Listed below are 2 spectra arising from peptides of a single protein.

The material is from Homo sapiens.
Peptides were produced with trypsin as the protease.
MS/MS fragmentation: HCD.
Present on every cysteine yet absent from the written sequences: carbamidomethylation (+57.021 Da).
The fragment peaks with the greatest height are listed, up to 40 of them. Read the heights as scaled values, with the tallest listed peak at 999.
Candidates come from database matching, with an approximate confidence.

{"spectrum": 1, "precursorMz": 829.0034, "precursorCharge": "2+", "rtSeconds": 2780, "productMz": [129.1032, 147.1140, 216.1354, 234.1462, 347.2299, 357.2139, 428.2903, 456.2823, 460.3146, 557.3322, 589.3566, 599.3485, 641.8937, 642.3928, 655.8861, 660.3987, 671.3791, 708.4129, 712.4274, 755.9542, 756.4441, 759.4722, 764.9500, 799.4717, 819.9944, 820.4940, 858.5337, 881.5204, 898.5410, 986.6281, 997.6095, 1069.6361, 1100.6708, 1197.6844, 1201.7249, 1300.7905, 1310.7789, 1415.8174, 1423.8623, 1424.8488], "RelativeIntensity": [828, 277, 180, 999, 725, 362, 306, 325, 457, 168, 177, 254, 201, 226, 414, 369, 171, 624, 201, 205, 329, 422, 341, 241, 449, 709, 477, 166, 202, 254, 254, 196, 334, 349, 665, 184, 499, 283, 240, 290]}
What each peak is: y1-H2O = 129.1032, y1 = 147.1140, y2-H2O = 216.1354, y2 = 234.1462, y3 = 347.2299, b3 = 357.2139, a4 = 428.2903, b4 = 456.2823, y4 = 460.3146, b5 = 557.3322, y5 = 589.3566, b11(2+) = 599.3485, y12-H2O(2+) = 641.8937, y6-H2O = 642.3928, b12(2+) = 655.8861, y6 = 660.3987, b6 = 671.3791, y13(2+) = 708.4129, b13(2+) = 712.4274, b14(2+) = 755.9542, y14-NH3(2+) = 756.4441, y7 = 759.4722, y14(2+) = 764.9500, b7 = 799.4717, precursor-H2O(2+) = 819.9944, precursor-NH3(2+) = 820.4940, y8 = 858.5337, b8-NH3 = 881.5204, b8 = 898.5410, y9 = 986.6281, b9 = 997.6095, y10 = 1100.6708, b11 = 1197.6844, y11 = 1201.7249, y12 = 1300.7905, b12 = 1310.7789, y13 = 1415.8174, b13 = 1423.8623
Sequence: KIDVTNKVVAEILSK [99%]

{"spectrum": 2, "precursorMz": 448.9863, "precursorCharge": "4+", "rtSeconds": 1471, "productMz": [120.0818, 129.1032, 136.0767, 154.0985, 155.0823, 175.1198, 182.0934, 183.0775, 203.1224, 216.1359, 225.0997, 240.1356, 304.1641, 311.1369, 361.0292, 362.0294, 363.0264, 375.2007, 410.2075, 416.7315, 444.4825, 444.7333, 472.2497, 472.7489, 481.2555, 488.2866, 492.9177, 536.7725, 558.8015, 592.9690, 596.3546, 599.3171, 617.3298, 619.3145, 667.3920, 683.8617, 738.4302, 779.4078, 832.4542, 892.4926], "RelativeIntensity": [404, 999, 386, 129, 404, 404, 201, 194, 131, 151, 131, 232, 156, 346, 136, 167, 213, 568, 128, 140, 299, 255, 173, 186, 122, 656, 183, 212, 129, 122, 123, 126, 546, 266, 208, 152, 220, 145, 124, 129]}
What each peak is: imm(F) = 120.0818, y1 = 175.1198, b2-H2O = 182.0934, b2-NH3 = 183.0775, internal-SK = 216.1359, y2 = 304.1641, y3 = 375.2007, b4-H2O = 410.2075, y7(2+) = 416.7315, precursor-H2O(4+) = 444.4825, precursor-NH3(4+) = 444.7333, y8-H2O(2+) = 472.2497, y8-H2O(2+) iso1 = 472.7489, y8(2+) = 481.2555, y4 = 488.2866, y9-H2O(2+) = 536.7725, y5-H2O = 599.3171, y5 = 617.3298, y10(2+) = 619.3145, y7 = 832.4542
Sequence: QAVEKFEESKELAER [99%]

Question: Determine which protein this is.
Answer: Endophilin-A3 (SH3GL3, Q99963).

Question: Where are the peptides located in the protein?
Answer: KIDVTNKVVAEILSK (39-53), QAVEKFEESKELAER (185-199).

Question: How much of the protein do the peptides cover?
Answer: 30 of the 347 residues, or 9%.